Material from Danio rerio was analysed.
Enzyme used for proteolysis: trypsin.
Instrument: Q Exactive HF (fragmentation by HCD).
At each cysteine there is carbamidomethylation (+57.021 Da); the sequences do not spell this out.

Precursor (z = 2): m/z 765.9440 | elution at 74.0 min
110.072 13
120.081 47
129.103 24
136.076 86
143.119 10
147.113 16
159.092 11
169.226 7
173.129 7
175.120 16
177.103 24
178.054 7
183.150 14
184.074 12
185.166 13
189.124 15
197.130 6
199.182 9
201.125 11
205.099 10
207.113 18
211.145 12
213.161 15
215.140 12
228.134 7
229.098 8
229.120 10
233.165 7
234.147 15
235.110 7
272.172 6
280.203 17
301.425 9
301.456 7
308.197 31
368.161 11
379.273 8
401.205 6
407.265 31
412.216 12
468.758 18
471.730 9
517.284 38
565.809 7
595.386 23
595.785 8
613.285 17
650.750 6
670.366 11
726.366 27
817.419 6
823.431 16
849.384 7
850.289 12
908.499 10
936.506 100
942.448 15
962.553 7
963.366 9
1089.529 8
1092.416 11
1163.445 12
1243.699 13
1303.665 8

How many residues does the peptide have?
Length: 15 residues.

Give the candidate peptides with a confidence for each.
LPSGEEIPLPPIVLG [98%]

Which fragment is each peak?
- a2, 183.150
- y2, 189.124
- b2, 211.145
- internal PLP, 308.197
- internal PPIV, 407.265
- y6, 595.386
- b6, 613.285
- b7, 726.366
- b8, 823.431
- b9, 936.506
- b12, 1243.699